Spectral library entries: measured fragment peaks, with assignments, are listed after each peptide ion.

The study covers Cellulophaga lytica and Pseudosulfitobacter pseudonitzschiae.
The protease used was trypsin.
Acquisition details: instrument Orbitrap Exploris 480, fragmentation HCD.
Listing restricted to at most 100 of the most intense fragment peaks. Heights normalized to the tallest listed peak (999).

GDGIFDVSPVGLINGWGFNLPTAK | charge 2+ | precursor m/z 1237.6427
120.081 75 imm. F
143.118 77 internal-GI-CO
147.113 52 y1
171.113 48 internal-GI
187.110 45
218.150 100 y2
230.077 116 b3
263.104 60 internal-FD
286.140 71 internal-DGI
297.156 210
315.167 233 a4
319.198 68 y3
325.151 60 b4-H2O
343.161 251 b4
362.171 51 internal-FDV
367.232 81 internal-PVGL
397.209 68
398.242 102 y4-H2O
402.199 61
412.183 137
414.235 66
416.250 999 y4
430.186 93
433.209 139 internal-DGIF
440.179 46
442.229 72
449.204 90 internal-FDVS
454.265 67
462.236 191 a5
474.168 50
480.320 67 internal-PVGLI
490.231 80 b5
504.283 45
529.240 72
529.345 150
532.276 79
534.223 51
557.258 82
559.249 145
567.354 72
577.255 83
587.247 209 b6-H2O
591.244 59
594.361 49 internal-PVGLIN
605.258 195 b6
619.313 50
643.379 196 y6
647.267 45
658.319 82
659.309 103
660.283 61
674.276 106
676.332 245 a7
678.276 67
686.315 185 b7-H2O
692.286 119
704.325 312 b7
745.355 51
746.341 70
763.358 140 a8
773.346 227 b8-H2O
789.364 66
790.456 88 y7
791.351 252 b8
842.466 164 y16^2+
847.469 516 y8
849.462 49
885.983 89 y17^2+
888.410 51 b9
902.461 47
969.472 52 b10-H2O
987.481 114 b10
1033.555 167 y9
1034.543 70
1044.508 51 b11
1072.558 59 y10-H2O
1090.567 331 y10
1139.573 58 b12-H2O
1155.593 47
1157.590 85 b12
1187.581 55 y11-NH3
1204.613 613 y11
1229.620 52
1268.690 133
1270.668 66 b13
1317.694 389 y12
1355.716 113
1430.790 111 y13
1431.769 89
1487.802 434 y14
1489.786 103
1587.885 57
1666.906 64 y16-NH3
1683.938 655 y16
1684.919 714
1685.864 186
1753.913 48 y17-NH3
1770.967 412 y17
1772.921 132
1871.029 57
Estimated confidence: near certain

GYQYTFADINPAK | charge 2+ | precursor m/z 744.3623
101.071 906 imm. Q
120.081 159 imm. F
126.624 38
129.102 294 y1-H2O
130.086 62 y1-NH3
136.076 712 imm. Y
143.118 40
147.113 162 y1
159.077 73 internal-AD-CO
169.098 42 internal-PA
175.119 90
187.072 54 internal-AD
193.075 36
193.097 863 a2
200.140 65 y2-H2O
201.123 40 y2-NH3
207.113 56
218.150 69 y2
221.092 415 b2
228.134 64 internal-IN
238.118 102
247.107 97 internal-YT-H2O
249.124 37 internal-TF
264.134 157 internal-YQ-CO
265.119 49 internal-YT
270.182 36
292.129 223 internal-YQ
297.193 41 y3-H2O
303.214 44
315.203 727 y3
321.156 55 a3
334.141 57 internal-FAD
343.162 42 internal-DIN
349.151 592 b3
350.147 74
375.166 68 internal-QYT-H2O
376.150 87
393.177 42 internal-QYT
411.236 56 y4-H2O
412.220 138 y4-NH3
429.246 412 y4
432.188 38
435.188 60 internal-TFAD
477.215 67
505.207 43
512.211 87 b4
514.298 49
515.301 113
523.220 68
542.329 354 y5
548.272 35
561.273 53
580.245 37
598.256 48
613.266 62 b5
616.319 80
616.806 60
625.315 280 y11-H2O^2+
657.358 374 y6
665.702 37
683.338 37
686.403 46
688.406 46
693.340 37
728.395 661 y7
735.372 62
735.891 52
738.366 51
742.321 37 b6-H2O
746.416 103
752.426 49
807.376 49
825.379 47
848.473 36
857.459 52 y8-H2O
858.456 87
858.971 61
874.479 80
875.466 849 y8
932.479 37
935.429 48
940.499 51
959.494 44
976.511 999 y9
988.560 36
989.552 48
998.045 46
998.524 64
1013.567 62
1014.579 93
1015.568 54
1101.591 61
1102.598 63
1121.556 113 y10-H2O
1139.573 884 y10
1161.634 36
1216.628 44
1250.610 129 y11-NH3
1267.623 75 y11
1268.642 42
Estimated confidence: near certain

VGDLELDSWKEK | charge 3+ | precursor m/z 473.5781
100.611 42
101.071 78
102.056 70 imm. E
120.081 402
127.050 44
129.102 398 a2
130.086 102 y1-NH3
143.119 107
147.113 172 y1
157.097 221 b2
159.092 81 imm. W
165.103 43
171.114 57
173.056 68 internal-GD
173.128 379
187.144 397
201.123 480
215.139 244 internal-LE-CO
219.149 443
229.118 220 internal-DL
240.135 101
243.134 314 internal-LE
247.145 146
248.162 104
258.145 178 y2-H2O
272.125 195 b3
274.121 36 internal-SW
276.157 83 y2
286.139 365 internal-GDL
315.183 64 internal-WK
339.186 77 y5^2+
356.218 33 internal-LEL
357.214 40
358.160 125 internal-DLE
361.246 65
369.177 61
371.135 38
372.175 39
386.709 103
387.194 75
396.698 47 y6^2+
397.172 60
404.250 199 y3
407.264 41
413.248 45
415.183 279 internal-GDLE
447.232 50
453.235 113
484.219 44
500.266 56
508.756 275 y8-H2O^2+
514.251 64 b5
517.762 198 y8^2+
524.267 42
528.265 94
531.259 53 internal-SWKE
536.306 33
538.300 37
556.296 38
571.381 261
574.303 411 y9^2+
574.410 37
590.327 160 y4
591.337 47
603.372 64
609.326 44 b6-H2O
610.331 78
620.812 39
631.815 225 y10^2+
646.280 54
651.324 78 y11-H2O^2+
659.350 43 y5-H2O
660.328 866 y11^2+
677.363 432 y5
682.413 210
700.426 316
714.408 51
732.415 353
757.395 45
759.372 72
772.413 324
774.388 82
792.390 828 y6
794.404 42
799.491 106
870.398 35
887.469 60 y7-H2O
888.436 75
893.453 38
900.467 54
905.242 34
905.474 999 y7
1016.501 145 y8-H2O
1034.519 613 y8
1036.513 43
1047.545 84
1048.531 36
1147.601 52 y9
1148.614 61 y9 M+1
1173.547 65
Estimated confidence: near certain

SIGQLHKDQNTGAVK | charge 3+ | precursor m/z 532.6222
101.108 58 imm. K
104.054 74
110.071 35 imm. H
120.081 26
129.102 955 y1-H2O
130.087 37 y1-NH3
147.113 188 y1
167.118 48
171.111 32
173.129 583 a2
175.120 141
184.146 24
186.088 54
201.124 139 b2
215.123 62
219.080 25
221.084 28
225.106 73
232.140 54
234.145 54
236.917 22
242.133 44
243.117 55
246.180 36 y2
260.144 91
287.138 30
294.182 53
347.172 34
349.138 21
387.171 25
436.229 26 internal-GQLH
443.231 22
460.252 126
461.248 56
465.917 59 y13^3+
467.263 28
475.752 24
506.257 47
515.263 148
516.254 69
523.281 45
523.777 274
524.271 414
549.290 62 y10^2+
559.320 94
588.351 49
589.344 46
605.833 74 y11^2+
606.327 49
640.329 28 b12^2+
660.369 60
661.356 39 y12-NH3^2+
689.855 45 y13-NH3^2+
698.371 477 y13^2+
717.392 142 y7
718.395 155
735.320 43
755.412 30
761.394 28
786.410 30
787.413 57
804.261 20
804.421 794
804.611 35
805.139 27
805.425 999
832.419 66 y8
864.361 83
890.479 33
917.456 28
918.464 31
930.488 25
935.465 408
936.465 820
951.429 34
960.512 68 y9
1097.570 30 y10
1117.735 26
Estimated confidence: near certain

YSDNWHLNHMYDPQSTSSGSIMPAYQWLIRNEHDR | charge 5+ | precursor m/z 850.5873
101.071 75 imm. Q
101.664 48
104.053 282 imm. M
115.087 48
129.102 48
136.076 174 imm. Y
169.098 52 internal-PA
171.077 50
173.129 53
175.119 240 y1
214.082 67
226.119 77 internal-PQ
295.142 49 internal-PQS-H2O
313.151 56 internal-PQS
564.242 62
566.622 473 y13^3+
584.257 50 b9^2+
601.255 74 b14^3+
601.583 112
610.303 109 y14^3+
610.637 197 y14^3+ M+1
610.962 112
619.819 52 y9^2+
624.258 123
630.598 65
649.772 51 b10^2+
652.275 67 y5-H2O
658.277 89
681.285 68
683.856 60 y10^2+
686.956 114
716.298 48
731.805 55
735.306 55
743.626 48
751.384 59
752.307 71
764.317 81
765.383 187 y11^2+
780.315 64 b12-NH3^2+
788.816 437 b12^2+
792.360 67
800.903 198 y12^2+
837.350 68 b13^2+
837.846 84 b13^2+ M+1
840.919 153 y13-NH3^2+
842.430 136
845.421 66
845.872 102
901.376 366 b14^2+
902.366 212
906.433 48 y14-NH3^2+
914.952 999 y14^2+
935.890 174 b15-H2O^2+
944.891 143 b15^2+
971.488 257 y15^2+
972.987 76
977.410 70
977.901 105
986.415 108 b16-H2O^2+
986.903 112 b16-NH3^2+
995.415 81 b16^2+
995.934 101
1015.010 204 y16^2+
1020.924 64
1029.932 79 b17-H2O^2+
1030.432 156 b8
1035.516 57 y8-NH3
1038.937 56 b17^2+
1039.436 87 b17^2+ M+1
1043.529 307 y17^2+
1044.022 527 y17^2+ M+1
1078.526 57 y18-NH3^2+
1087.049 268 y18^2+
1087.534 398
1102.451 79 b19-NH3^2+
1110.963 56 b19^2+
1111.439 91
1127.968 58
1130.557 267 y19^2+
1132.528 58
1136.965 94
1137.453 133
1145.470 447 b20-H2O^2+
1147.484 60
1154.477 156 b20^2+
1154.974 319 b20^2+ M+1
1155.954 111
1181.068 52 y20^2+
1195.654 80
1202.006 134 b21-H2O^2+
1202.509 224 b21-NH3^2+
1211.020 71 b21^2+
1211.512 174 b21^2+ M+1
1225.599 61
1373.730 71
1462.609 52
1523.738 50
1576.620 139 b12
1577.638 148
Estimated confidence: near certain

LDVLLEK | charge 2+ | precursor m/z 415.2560
129.102 89 y1-H2O
130.086 41 y1-NH3
136.076 41
141.102 11
147.113 141 y1
147.126 10
157.133 37
175.119 18
183.113 145
185.165 33 internal-VL-CO
187.109 22 internal-DV-CO
199.180 25 internal-LL-CO
201.124 282 a2
201.148 12
213.160 83 internal-VL
215.103 92 internal-DV
215.139 14 internal-LE-CO
227.176 52 internal-LL
229.119 300 b2
235.144 16
240.134 46
243.135 46 internal-LE
258.145 143 y2-H2O
276.117 11
276.155 224 y2
282.181 27
283.164 12
300.191 13 a3
326.244 48 internal-VLL
328.187 268 b3
342.204 17
353.218 11
356.218 43 internal-LLE
389.240 338 y3
395.264 22
413.277 17 a4
423.258 12 b4-H2O
427.292 15
441.272 85 b4
455.288 36 internal-VLLE
457.229 18
502.228 11
502.324 380 y4
566.291 36
570.313 30
587.392 12
601.393 653 y5
601.486 14
698.405 45 y6-H2O
716.419 999 y6
729.362 13
731.390 19
Estimated confidence: near certain